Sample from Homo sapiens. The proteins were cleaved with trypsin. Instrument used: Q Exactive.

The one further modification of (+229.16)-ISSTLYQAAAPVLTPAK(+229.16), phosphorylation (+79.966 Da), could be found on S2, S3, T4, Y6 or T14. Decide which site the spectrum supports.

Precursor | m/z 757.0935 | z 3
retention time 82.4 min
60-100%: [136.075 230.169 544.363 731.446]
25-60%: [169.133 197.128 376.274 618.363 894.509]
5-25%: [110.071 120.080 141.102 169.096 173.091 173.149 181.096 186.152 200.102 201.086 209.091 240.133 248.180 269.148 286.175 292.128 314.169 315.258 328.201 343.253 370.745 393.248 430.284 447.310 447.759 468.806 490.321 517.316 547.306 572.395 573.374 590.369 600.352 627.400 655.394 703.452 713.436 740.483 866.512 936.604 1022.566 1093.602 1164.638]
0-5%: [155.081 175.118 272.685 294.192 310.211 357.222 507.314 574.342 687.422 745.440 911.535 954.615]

Localization to T14 is in line with b6 at 894.509, b7 at 1022.566 and b8 at 1093.602; localization to Y6 is not. Putting the modification on T14 matches b4 at 618.363, b5 at 731.446 and b6 at 894.509; putting it on T4 does not. When tested against b4 at 618.363, b5 at 731.446 and b6 at 894.509, the placement at T14 holds and the placement at S3 does not. The modification is located at T14, i.e. (+229.16)-ISSTLYQAAAPVLT(+79.97)PAK(+229.16).

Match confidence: 99%
Peak labels: 136.075 = imm. Y; 141.102 = internal AP-CO; 169.096 = internal AP; 169.133 = internal PV-CO; 197.128 = internal PV; 200.102 = internal QA; 230.169 = tag ion; 240.133 = internal AAP; 272.685 = y3^2+; 292.128 = internal YQ; 310.211 = internal PVL; 315.258 = a1; 343.253 = b1; 370.745 = y5-H3PO4^2+; 376.274 = y1; 430.284 = b2; 447.310 = y2; 468.806 = y7-H3PO4^2+; 517.316 = b3; 544.363 = y3; 590.369 = a4; 600.352 = b4-H2O; 618.363 = b4; 627.400 = y4-H3PO4; 703.452 = a5; 713.436 = b5-H2O; 731.446 = b5; 740.483 = y5-H3PO4; 866.512 = a6; 894.509 = b6; 936.604 = y7-H3PO4; 1022.566 = b7; 1093.602 = b8; 1164.638 = b9